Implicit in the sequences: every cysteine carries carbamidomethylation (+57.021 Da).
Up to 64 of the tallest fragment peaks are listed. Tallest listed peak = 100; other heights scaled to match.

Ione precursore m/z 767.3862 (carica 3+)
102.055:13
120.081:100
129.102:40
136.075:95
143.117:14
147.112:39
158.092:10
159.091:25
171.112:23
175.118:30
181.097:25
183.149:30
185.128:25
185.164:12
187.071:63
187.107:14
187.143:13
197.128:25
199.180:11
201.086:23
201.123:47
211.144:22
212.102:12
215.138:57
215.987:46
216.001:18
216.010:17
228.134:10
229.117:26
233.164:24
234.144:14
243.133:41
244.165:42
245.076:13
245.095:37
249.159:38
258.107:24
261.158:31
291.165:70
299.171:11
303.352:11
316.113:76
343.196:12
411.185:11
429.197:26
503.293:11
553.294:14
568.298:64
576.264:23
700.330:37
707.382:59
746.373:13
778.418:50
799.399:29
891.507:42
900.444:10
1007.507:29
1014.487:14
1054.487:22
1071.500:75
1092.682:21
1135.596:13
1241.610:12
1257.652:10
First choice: ADEIFLGIAEGIGNTVM(ox)YVGSK (low); else ADEIFLGIAEGLGNTVM(ox)YVGSK (low)
Fragment assignments for the leading candidate:
102.055:13 "immonium E"
120.081:100 "immonium F"
129.102:40 "y1-H2O"
136.075:95 "immonium Y"
143.117:14 "n/a"
147.112:39 "y1"
158.092:10 "n/a"
159.091:25 "n/a"
171.112:23 "n/a"
175.118:30 "n/a"
181.097:25 "n/a"
183.149:30 "n/a"
185.128:25 "n/a"
185.164:12 "n/a"
187.071:63 "b2"
187.107:14 "y4-NH3^2+"
187.143:13 "n/a"
197.128:25 "n/a"
199.180:11 "n/a"
201.086:23 "n/a"
201.123:47 "n/a"
211.144:22 "n/a"
212.102:12 "n/a"
215.138:57 "n/a"
215.987:46 "n/a"
216.001:18 "n/a"
216.010:17 "n/a"
228.134:10 "internal GIG"
229.117:26 "n/a"
233.164:24 "n/a"
234.144:14 "y2"
243.133:41 "n/a"
244.165:42 "n/a"
245.076:13 "n/a"
245.095:37 "n/a"
249.159:38 "n/a"
258.107:24 "internal AEG"
261.158:31 "n/a"
291.165:70 "y3"
299.171:11 "n/a"
303.352:11 "n/a"
316.113:76 "b3"
343.196:12 "n/a"
411.185:11 "b4-H2O"
429.197:26 "b4"
503.293:11 "n/a"
553.294:14 "y5"
568.298:64 "n/a"
576.264:23 "b5"
700.330:37 "y6"
707.382:59 "n/a"
746.373:13 "b7"
778.418:50 "n/a"
799.399:29 "y7"
891.507:42 "n/a"
900.444:10 "y8"
1007.507:29 "y10-CH4SO"
1014.487:14 "y9"
1054.487:22 "y10-NH3"
1071.500:75 "y10"
1092.682:21 "n/a"
1135.596:13 "n/a"
1241.610:12 "y12"
1257.652:10 "n/a"

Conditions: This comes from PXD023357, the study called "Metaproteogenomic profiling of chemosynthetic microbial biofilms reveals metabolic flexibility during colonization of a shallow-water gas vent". Sample details: organism: microbial mat metagenome (Epsilon- and Gammaproteobacteria); material: filamentous microbial biofilm; setting: shallow-water marine gas vent, about 3 m depth; extract: total protein, Laemmli buffer and urea, in-gel trypsin digest; method: label-free nanoLC-MS/MS, C18, Q Exactive HF, data-dependent acquisition. The digestion used trypsin.